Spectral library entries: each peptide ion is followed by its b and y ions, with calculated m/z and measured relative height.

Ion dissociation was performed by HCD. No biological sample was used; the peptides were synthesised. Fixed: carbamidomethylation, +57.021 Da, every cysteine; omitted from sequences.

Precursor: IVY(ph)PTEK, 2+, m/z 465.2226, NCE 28
816.354,74.0 y6;
717.286,100.0 y5;
474.256,54.0 y4;
456.189,15.0 b3;
408.681,24.0 y6++;
377.203,6.0 y3;
276.155,6.0 y2;
213.160,20.0 b2;
147.113,7.0 y1

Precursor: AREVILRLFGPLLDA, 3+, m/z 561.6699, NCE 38
1252.752,1.0 b11;
797.477,28.0 b14++;
739.964,18.0 b13++;
683.422,100.0 b12++;
682.425,2.0 b6;
626.880,18.0 b11++;
578.353,81.0 b10++;
569.341,2.0 b5;
549.843,5.0 b9++;
476.309,3.0 b8++;
456.257,1.0 b4;
419.767,6.0 b7++;
357.188,3.0 b3;
318.166,2.0 y3;
228.146,3.0 b2;
205.082,40.0 y2

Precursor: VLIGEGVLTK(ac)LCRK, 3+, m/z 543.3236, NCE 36
1302.720,22.0 y11;
1245.698,3.0 y10;
1116.656,29.0 y9;
1059.634,11.0 y8;
960.566,100.0 y7;
847.482,79.0 y6;
764.948,7.0 y13++;
746.434,32.0 y5;
708.406,52.0 y12++;
651.864,86.0 y11++;
623.353,14.0 y10++;
576.329,25.0 y4;
558.832,31.0 y9++;
530.321,7.0 y8++;
480.787,27.0 y7++;
463.245,16.0 y3;
424.245,12.0 y6++;
373.721,1.0 y5++;
303.214,8.0 y2;
213.160,52.0 b2;
147.113,2.0 y1

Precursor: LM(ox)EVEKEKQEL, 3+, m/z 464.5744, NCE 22
646.341,5.5 y5;
639.816,100.0 y10++;
630.811,29.1 b10++;
618.280,3.6 b5;
566.289,72.7 b9++;
517.298,3.6 y4;
501.777,7.3 y8++;
489.238,3.6 b4;
452.243,1.8 y7++;
438.213,1.8 b7++;
390.169,3.6 b3;
387.721,5.5 y6++;
261.127,12.7 b2;
132.102,10.9 y1

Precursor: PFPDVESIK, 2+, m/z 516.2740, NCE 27
934.488,6.0 y8;
787.420,100.0 y7;
690.367,3.0 y6;
575.340,4.0 y5;
467.748,7.0 y8++;
394.213,19.0 y7++;
347.229,2.0 y3;
245.128,36.0 b2;
147.113,2.0 y1

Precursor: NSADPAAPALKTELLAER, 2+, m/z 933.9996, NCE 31
1479.853,17.0 y14;
1382.800,6.0 y13;
1311.763,10.0 y12;
1266.632,2.0 b13;
1240.726,71.0 y11;
1143.673,4.0 y10;
1072.636,6.0 y9;
959.552,11.0 y8;
876.978,4.0 y17++;
833.462,6.0 y16++;
831.457,12.0 y7;
797.944,9.0 y15++;
740.430,100.0 y14++;
730.409,2.0 y6;
656.385,12.0 y12++;
627.273,30.0 b7;
620.867,23.0 y11++;
601.367,2.0 y5;
556.236,9.0 b6;
488.283,2.0 y4;
485.199,1.0 b5;
388.146,21.0 b4;
375.199,2.0 y3;
304.162,2.0 y2;
273.119,6.0 b3;
202.082,14.0 b2;
175.119,8.0 y1